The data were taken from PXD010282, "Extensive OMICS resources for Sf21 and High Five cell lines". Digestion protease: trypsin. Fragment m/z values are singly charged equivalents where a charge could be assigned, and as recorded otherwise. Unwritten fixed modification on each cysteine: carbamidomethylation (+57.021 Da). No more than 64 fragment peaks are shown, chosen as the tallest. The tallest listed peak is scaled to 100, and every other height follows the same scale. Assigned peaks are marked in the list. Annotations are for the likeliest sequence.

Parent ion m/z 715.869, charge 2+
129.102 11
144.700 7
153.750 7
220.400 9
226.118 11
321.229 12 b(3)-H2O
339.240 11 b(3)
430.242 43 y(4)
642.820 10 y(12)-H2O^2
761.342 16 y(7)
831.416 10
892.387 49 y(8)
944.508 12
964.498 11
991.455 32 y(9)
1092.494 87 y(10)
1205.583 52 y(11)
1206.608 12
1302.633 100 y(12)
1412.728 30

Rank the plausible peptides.
1. KPLTVMTDDSPAR (99%)

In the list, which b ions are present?
b3.

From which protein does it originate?
Endoplasmic reticulum lectin 1 (LOC113497153, A0A7E5VVJ3, Trichoplusia ni), residues 333 to 345.

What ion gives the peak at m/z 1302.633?
For m/z 1302.633, the assignment is y(12): the last 12 residues (PLTVMTDDSPAR), charge 1+.

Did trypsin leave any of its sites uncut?
Zero missed sites.